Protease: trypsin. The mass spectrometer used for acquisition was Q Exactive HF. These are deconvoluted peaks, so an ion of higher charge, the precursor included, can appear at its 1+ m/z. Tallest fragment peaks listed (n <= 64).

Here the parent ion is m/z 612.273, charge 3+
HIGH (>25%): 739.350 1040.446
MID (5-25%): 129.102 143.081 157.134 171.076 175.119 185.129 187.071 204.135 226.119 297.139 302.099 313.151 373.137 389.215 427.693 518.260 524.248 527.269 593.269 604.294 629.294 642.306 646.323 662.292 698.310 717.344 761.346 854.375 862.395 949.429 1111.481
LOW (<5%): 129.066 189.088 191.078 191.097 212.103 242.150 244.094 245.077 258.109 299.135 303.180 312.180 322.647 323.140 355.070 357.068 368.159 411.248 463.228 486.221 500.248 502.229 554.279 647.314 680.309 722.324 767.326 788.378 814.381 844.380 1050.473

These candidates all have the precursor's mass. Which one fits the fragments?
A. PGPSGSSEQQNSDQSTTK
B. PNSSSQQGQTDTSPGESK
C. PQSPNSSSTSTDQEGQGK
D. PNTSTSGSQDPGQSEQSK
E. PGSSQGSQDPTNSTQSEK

Selected: C, PQSPNSSSTSTDQEGQGK. b and y ions matched in the spectrum: 0 for A, 3 for B, 12 for C, 2 for D and 0 for E.

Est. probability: 99%
Fragment ions: 204.135 is y_2 +GK, 389.215 is y_4 +GQ, 518.260 is y_5 +E, 646.323 is y_6 +Q, 761.346 is y_7 +D, 862.395 is y_8 +T, 949.429 is y_9 +S, 1050.473 is y_10 +T, 226.119 is b_2 +PQ, 313.151 is b_3 +S, 524.248 is b_5 +PN, 698.310 is b_7 +SS, 129.102 is y_1-H2O, 500.248 is y_5-H2O, 629.294 is y_6-NH3, 844.380 is y_8-H2O, 593.269 is b_6-H2O, 680.309 is b_7-H2O, 767.326 is b_8-H2O, 299.135 is int. SPN, 373.137 is int. DQE